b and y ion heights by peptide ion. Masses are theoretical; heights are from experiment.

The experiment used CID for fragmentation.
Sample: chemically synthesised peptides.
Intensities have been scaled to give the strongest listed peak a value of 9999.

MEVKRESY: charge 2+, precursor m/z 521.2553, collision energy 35
182.08 [1116] "y_1", 261.09 [4184] "b_2",
269.11 [600] "y_2", 341.68 [391] "y_5^2",
360.16 [859] "b_3", 387.20 [670] "b_6^2",
391.21 [9999] "y_6^2", 430.72 [3076] "b_7^2",
455.74 [1091] "y_7^2", 554.26 [2510] "y_4",
644.35 [307] "b_5", 682.35 [4196] "y_5",
773.40 [732] "b_6", 781.42 [6489] "y_6",
860.43 [611] "b_7", 910.46 [1097] "y_7"

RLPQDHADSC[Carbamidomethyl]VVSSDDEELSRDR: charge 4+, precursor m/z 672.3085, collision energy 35
216.13 [29] "y_5^3", 248.16 [76] "b_4^2",
249.80 [82] "b_6^3", 259.14 [127] "y_6^3",
267.14 [68] "y_4^2", 270.19 [558] "b_2",
290.15 [219] "y_2", 302.15 [158] "y_7^3",
305.67 [26] "b_5^2", 340.50 [34] "y_8^3",
340.83 [219] "b_9^3", 367.25 [160] "b_3",
374.20 [4702] "b_6^2", 388.21 [1377] "y_6^2",
394.18 [141] "b_10^3", 407.85 [63] "y_10^3",
409.72 [2705] "b_7^2", 427.20 [215] "b_11^3",
436.86 [87] "y_11^3", 446.25 [366] "y_3",
452.73 [2817] "y_7^2", 460.22 [443] "b_12^3",
467.23 [4099] "b_8^2", 489.23 [436] "b_13^3",
495.30 [982] "b_4", 510.24 [2423] "y_8^2",
510.75 [3615] "b_9^2", 518.24 [82] "b_14^3",
533.28 [330] "y_4", 556.25 [234] "y_14^3",
556.59 [234] "b_15^3", 567.75 [1117] "y_9^2",
590.76 [3840] "b_10^2", 594.93 [2661] "b_16^3",
610.33 [5502] "b_5", 611.27 [3440] "y_10^2",
623.60 [342] "y_16^3", 637.94 [729] "b_17^3",
640.30 [4885] "b_11^2", 646.36 [657] "y_5",
647.28 [359] "y_17^3", 654.79 [8202] "y_11^2",
680.96 [449] "b_18^3", 689.83 [2391] "b_12^2",
692.97 [3930] "y_18^3", 704.32 [9955] "y_12^2",
718.65 [254] "b_19^3", 731.31 [642] "y_19^3",
733.35 [1135] "b_13^2", 747.39 [1850] "b_6",
747.66 [1850] "b_20^3", 753.86 [5444] "y_13^2",
775.41 [304] "y_6", 776.86 [168] "b_14^2",
799.70 [456] "b_21^3", 806.35 [2170] "y_21^3",
818.43 [355] "b_7", 833.87 [3960] "y_14^2",
834.38 [3960] "b_15^2", 838.04 [5209] "b_22^3",
877.39 [8793] "y_15^2", 891.89 [1929] "b_16^2",
904.45 [516] "y_7", 933.45 [666] "b_8",
934.90 [9999] "y_16^2", 956.41 [763] "b_17^2",
970.42 [6342] "y_17^2", 1019.48 [247] "y_8",
1020.49 [618] "b_9", 1020.93 [618] "b_18^2",
1038.95 [320] "y_18^2", 1077.47 [47] "b_19^2",
1096.46 [127] "y_19^2", 1134.50 [793] "y_9",
1180.52 [175] "b_10", 1221.53 [13] "y_10",
1279.58 [154] "b_11", 1378.65 [101] "b_12"

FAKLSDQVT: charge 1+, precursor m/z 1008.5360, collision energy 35
347.19 [230] "y_3", 347.21 [230] "b_3",
460.29 [1231] "b_4", 462.22 [90] "y_4",
547.32 [602] "b_5", 549.25 [171] "y_5",
662.34 [3735] "y_6", 662.35 [3735] "b_6",
790.41 [3405] "b_7", 790.43 [3405] "y_7",
861.47 [848] "y_8", 889.48 [9999] "b_8"

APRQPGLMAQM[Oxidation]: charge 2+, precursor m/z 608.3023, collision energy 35
294.11 [2763] "y_2", 304.17 [106] "b_6^2",
325.20 [961] "b_3", 365.15 [3069] "y_3",
426.23 [1439] "b_8^2", 453.26 [7309] "b_4",
461.75 [2214] "b_9^2", 496.19 [4868] "y_4",
524.26 [1586] "y_9^2", 525.78 [8334] "b_10^2",
550.31 [880] "b_5", 572.78 [3003] "y_10^2",
609.27 [26] "y_5", 666.29 [779] "y_6",
720.42 [7914] "b_7", 763.35 [7074] "y_7",
851.46 [9999] "b_8", 891.41 [456] "y_8",
922.49 [6567] "b_9", 1047.51 [631] "y_9",
1050.55 [5468] "b_10", 1144.56 [42] "y_10"

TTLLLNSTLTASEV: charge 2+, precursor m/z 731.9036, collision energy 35
247.13 [539] "y_2", 316.19 [907] "b_3",
334.16 [3169] "y_3", 405.20 [1205] "y_4",
429.27 [1766] "b_4", 506.25 [5458] "y_5",
542.35 [5517] "b_5", 619.33 [3332] "y_6",
656.40 [4558] "b_6", 720.38 [2489] "y_7",
743.43 [693] "b_7", 807.41 [3056] "y_8",
844.48 [2212] "b_8", 921.45 [9999] "y_9",
957.56 [5932] "b_9", 1034.54 [3474] "y_10",
1058.61 [2939] "b_10", 1129.65 [6957] "b_11",
1147.62 [1295] "y_11", 1216.68 [3252] "b_12",
1260.70 [206] "y_12", 1345.72 [662] "b_13"

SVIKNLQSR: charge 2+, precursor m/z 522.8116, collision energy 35
175.12 [763] "y_1", 187.11 [1438] "b_2",
252.15 [47] "y_4^2", 262.15 [940] "y_2",
300.19 [830] "b_3", 309.17 [53] "y_5^2",
328.21 [72] "b_6^2", 373.22 [3291] "y_6^2",
390.21 [1169] "y_3", 392.24 [92] "b_7^2",
428.29 [345] "b_4", 429.76 [9999] "y_7^2",
479.30 [945] "y_8^2", 503.29 [2154] "y_4",
542.33 [569] "b_5", 617.34 [9872] "y_5",
655.41 [328] "b_6", 745.43 [5092] "y_6",
783.47 [286] "b_7", 858.52 [2401] "y_7",
870.50 [424] "b_8"